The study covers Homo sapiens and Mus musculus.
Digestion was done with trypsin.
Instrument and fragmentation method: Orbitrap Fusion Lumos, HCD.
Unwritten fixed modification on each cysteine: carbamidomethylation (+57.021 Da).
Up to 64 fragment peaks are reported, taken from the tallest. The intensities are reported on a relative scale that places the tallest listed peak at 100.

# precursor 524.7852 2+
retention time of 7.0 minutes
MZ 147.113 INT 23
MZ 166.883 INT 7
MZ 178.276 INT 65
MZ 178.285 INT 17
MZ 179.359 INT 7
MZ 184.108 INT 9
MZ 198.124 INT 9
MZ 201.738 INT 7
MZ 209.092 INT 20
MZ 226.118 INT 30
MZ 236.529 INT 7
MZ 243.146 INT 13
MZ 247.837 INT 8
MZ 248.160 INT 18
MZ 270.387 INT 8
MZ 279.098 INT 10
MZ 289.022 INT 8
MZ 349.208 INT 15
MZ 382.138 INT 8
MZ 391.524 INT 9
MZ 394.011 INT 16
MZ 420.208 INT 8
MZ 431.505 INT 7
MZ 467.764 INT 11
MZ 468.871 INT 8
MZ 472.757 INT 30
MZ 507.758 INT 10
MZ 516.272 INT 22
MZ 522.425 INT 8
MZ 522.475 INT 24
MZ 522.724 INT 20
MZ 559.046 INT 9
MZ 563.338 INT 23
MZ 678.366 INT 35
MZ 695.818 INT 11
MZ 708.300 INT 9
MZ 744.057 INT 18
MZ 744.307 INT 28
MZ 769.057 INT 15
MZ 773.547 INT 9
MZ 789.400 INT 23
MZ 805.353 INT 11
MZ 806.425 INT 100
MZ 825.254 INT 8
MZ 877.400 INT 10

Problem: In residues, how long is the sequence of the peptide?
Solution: Residue count: 9.

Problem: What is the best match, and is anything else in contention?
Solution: NKQDTITTK, 99%

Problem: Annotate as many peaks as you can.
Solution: 147.113: y(1) +K | 248.160: y(2) +T | 349.208: y(3) +T | 563.338: y(5) +TI | 678.366: y(6) +D | 806.425: y(7) +Q | 467.764: y(8) 2+ +K | 243.146: b(2) +NK | 789.400: y(7)-NH3 | 226.118: b(2)-NH3 | 516.272: precursor-NH3 2+

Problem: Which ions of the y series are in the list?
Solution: y1, y2, y3, y5, y6, y7 and y8.